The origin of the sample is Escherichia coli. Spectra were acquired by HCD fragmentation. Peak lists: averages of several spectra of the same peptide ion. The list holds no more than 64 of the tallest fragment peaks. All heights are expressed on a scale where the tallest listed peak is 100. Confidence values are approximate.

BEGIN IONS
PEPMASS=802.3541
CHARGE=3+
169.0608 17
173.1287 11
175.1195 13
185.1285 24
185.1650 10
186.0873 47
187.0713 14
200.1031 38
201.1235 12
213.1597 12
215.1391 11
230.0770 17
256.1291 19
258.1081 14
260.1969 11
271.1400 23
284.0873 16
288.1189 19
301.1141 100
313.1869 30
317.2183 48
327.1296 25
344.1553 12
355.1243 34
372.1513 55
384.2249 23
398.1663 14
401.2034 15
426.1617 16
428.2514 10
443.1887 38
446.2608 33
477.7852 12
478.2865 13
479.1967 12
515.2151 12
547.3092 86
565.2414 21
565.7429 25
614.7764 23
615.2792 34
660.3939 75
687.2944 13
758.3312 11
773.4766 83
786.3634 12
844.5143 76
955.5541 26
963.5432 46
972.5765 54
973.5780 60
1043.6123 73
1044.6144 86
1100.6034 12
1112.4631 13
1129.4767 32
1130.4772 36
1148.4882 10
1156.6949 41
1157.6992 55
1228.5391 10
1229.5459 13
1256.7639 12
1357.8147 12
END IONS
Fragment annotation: 175.1195 y1 +R | 963.5432 y8 | 1100.6034 y9 +H
Plausible peptides: {"MDDTGEWFC[+57.0215]YHPLFGNFLR": "60%", "something else": "40%"}